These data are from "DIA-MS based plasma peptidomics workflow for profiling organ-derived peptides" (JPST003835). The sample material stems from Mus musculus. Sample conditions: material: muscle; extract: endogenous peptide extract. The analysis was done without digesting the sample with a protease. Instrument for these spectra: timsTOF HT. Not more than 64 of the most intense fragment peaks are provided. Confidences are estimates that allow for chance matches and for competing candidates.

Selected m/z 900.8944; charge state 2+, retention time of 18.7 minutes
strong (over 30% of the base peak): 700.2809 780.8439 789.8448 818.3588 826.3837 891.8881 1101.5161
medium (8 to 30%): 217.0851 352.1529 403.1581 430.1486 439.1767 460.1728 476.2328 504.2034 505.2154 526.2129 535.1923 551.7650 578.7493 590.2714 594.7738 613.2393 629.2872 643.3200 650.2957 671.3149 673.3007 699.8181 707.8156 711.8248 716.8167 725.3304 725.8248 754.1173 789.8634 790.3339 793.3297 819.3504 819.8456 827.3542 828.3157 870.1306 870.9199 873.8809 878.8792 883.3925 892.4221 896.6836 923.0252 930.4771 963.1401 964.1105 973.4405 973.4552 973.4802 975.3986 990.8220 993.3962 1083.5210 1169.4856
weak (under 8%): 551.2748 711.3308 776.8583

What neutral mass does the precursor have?
Neutral mass = 2 × (m/z − 1.00728) = 1799.774 Da.

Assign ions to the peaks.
{"352.1529": "y3", "439.1767": "y4", "526.2129": "y5", "613.2393": "y6", "700.2809": "y7", "975.3986": "y9", "1169.4856": "y11", "699.8181": "y13^2", "403.1581": "b4", "504.2034": "b5", "826.3837": "b8", "973.4552": "b9", "1101.5161": "b10", "594.7738": "b11^2", "725.3304": "b14^2", "789.8448": "b15^2", "818.3588": "b16^2", "671.3149": "b7-H2O", "1083.5210": "b10-H2O", "629.2872": "b12-H2O^2", "673.3007": "b13-NH3^2", "716.8167": "b14-NH3^2", "780.8439": "b15-H2O^2", "891.8881": "parent-H2O^2"}

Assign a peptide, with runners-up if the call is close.
1. [Gln->pyro-Glu]-QYGATKGHFQSSSSEGF (99%)

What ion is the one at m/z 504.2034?
The annotation at m/z 504.2034 is b5, which stands for the first 5 residues (QYGAT), charge 1+.